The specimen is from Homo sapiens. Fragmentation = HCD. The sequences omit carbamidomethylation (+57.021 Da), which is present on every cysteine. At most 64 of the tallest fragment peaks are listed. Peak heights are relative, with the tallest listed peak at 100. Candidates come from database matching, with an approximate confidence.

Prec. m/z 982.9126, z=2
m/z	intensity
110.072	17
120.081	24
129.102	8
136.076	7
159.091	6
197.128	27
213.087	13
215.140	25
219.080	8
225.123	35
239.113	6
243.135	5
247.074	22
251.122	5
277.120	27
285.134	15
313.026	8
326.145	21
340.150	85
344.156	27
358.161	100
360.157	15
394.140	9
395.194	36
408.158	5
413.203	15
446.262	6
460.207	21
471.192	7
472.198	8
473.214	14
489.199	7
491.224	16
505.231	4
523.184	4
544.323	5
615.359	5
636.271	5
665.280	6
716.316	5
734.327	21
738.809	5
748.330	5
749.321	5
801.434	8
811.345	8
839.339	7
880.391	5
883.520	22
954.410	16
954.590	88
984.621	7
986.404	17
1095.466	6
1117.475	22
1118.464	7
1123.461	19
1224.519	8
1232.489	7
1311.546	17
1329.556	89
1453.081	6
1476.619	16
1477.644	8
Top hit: ELDMFPDYGYGWFHTS - 0.99
Mods: none | Matched intensity: 63% | Cleavages seen: 10 of 15 | From protein: D-amino-acid oxidase (DAO, P14920) | Protein's organism: Homo sapiens | Residues whose order the peaks leave open: E1-L2, G9-Y10, G11-W12, H14-S16
Ion assignments: 344.156 y3; 491.224 y4; 734.327 y6; 954.410 y8; 1117.475 y9; 1232.489 y10; 1329.556 y11; 665.280 y11++; 1476.619 y12; 738.809 y12++; 243.135 b2; 358.161 b3; 489.199 b4; 636.271 b5; 326.145 y3-H2O; 473.214 y4-H2O; 716.316 y6-H2O; 1311.546 y11-H2O; 225.123 b2-H2O; 340.150 b3-H2O; 471.192 b4-H2O; 215.140 a2; 213.087 int(PD); 219.080 int(DM-CO); 239.113 int(HT); 247.074 int(DM); 285.134 int(FH); 360.157 int(LDM); 394.140 int(DMF); 110.072 immonium H; 120.081 immonium F; 136.076 immonium Y; 159.091 immonium W